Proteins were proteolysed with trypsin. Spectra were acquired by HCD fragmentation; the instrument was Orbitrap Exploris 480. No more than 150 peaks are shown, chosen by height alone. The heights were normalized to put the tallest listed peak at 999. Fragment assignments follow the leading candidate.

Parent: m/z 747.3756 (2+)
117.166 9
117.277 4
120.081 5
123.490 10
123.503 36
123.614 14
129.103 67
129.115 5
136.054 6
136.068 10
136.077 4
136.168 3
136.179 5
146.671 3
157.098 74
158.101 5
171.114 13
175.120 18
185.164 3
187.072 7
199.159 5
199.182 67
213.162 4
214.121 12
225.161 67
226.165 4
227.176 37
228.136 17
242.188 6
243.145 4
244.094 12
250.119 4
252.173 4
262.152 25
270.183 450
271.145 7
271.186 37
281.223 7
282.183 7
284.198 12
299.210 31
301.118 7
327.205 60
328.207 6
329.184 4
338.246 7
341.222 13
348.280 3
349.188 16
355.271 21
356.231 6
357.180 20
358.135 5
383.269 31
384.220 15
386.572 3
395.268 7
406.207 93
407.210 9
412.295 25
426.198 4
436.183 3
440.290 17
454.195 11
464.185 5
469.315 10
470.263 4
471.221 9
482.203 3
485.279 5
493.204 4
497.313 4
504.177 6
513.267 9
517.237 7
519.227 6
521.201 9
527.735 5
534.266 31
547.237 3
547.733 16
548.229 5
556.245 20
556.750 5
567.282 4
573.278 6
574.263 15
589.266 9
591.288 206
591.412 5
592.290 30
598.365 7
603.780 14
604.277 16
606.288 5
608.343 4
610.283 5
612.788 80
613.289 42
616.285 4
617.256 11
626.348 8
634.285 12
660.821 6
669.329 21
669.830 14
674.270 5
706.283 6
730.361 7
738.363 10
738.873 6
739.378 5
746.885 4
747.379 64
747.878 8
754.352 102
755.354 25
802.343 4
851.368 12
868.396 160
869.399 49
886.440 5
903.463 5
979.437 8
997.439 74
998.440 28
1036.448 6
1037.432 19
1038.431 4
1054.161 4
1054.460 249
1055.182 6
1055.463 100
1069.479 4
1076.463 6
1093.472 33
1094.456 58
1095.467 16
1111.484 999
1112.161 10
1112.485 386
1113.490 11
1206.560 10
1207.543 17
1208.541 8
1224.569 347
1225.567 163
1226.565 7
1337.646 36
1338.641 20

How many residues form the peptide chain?
It has 15 residues.

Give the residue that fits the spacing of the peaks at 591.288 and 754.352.
Spacing 163.064 -> tyrosine (Y), residue mass 163.063.

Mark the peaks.
175.120 y1, 262.152 y2, 349.188 y3, 406.207 y4, 534.266 y5, 591.288 y6, 754.352 y7, 868.396 y8, 997.439 y9, 1054.460 y10, 527.735 y10^2, 1111.484 y11, 556.245 y11^2, 1224.569 y12, 612.788 y12^2, 1337.646 y13, 669.329 y13^2, 157.098 b2, 270.183 b3, 383.269 b4, 440.290 b5, 497.313 b6, 903.463 b9, 517.237 y5-17, 573.278 y6-18, 574.263 y6-17, 851.368 y8-17, 979.437 y9-18, 1036.448 y10-18, 1037.432 y10-17, 1093.472 y11-18, 1094.456 y11-17, 547.237 y11-18^2, 547.733 y11-17^2, 1206.560 y12-18, 1207.543 y12-17, 603.780 y12-18^2, 604.277 y12-17^2, 660.821 y13-17^2, 252.173 b3-18, 608.343 b7-18, 886.440 b9-17, 129.103 a2, 242.188 a3, 355.271 a4, 412.295 a5, 469.315 a6, 738.363 prec-18^2, 747.379 prec^2, 171.114 int LG, 185.164 int VI-28, 187.072 int GE, 199.182 int IL-28, 213.162 int VI, 227.176 int IL, 228.136 int LGG, 244.094 int EN, 284.198 int ILG, 301.118 int GEN, 341.222 int ILGG, 357.180 int LGGE, 358.135 int GGEN, 129.115 R immonium, 136.077 Y immonium, 158.101 b2 13C, 271.186 b3 13C, 407.210 y4 13C, 556.750 y11^2 13C, 592.290 y6 13C, 613.289 y12^2 13C, 669.830 y13^2 13C, 747.878 prec^2 13C, 755.354 y7 13C, 869.399 y8 13C, 998.440 y9 13C, 1038.431 y10-17 13C, 1055.463 y10 13C, 1095.467 y11-17 13C, 1112.485 y11 13C, 1113.490 y11 13C2, 1208.541 y12-17 13C, 1225.567 y12 13C, 1226.565 y12 13C2, 1338.641 y13 13C

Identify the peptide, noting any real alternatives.
GVILGGENYGQGSSR (prob. 99%)

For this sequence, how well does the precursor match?
A theoretical m/z of 747.3708 puts the error at +6.4 ppm.

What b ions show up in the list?
b2, b3, b4, b5, b6 and b9.

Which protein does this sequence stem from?
Aconitate hydratase A (C3Y92_03145, A0A4P6HY93, Solidesulfovibrio carbinolicus), residues 522 to 536.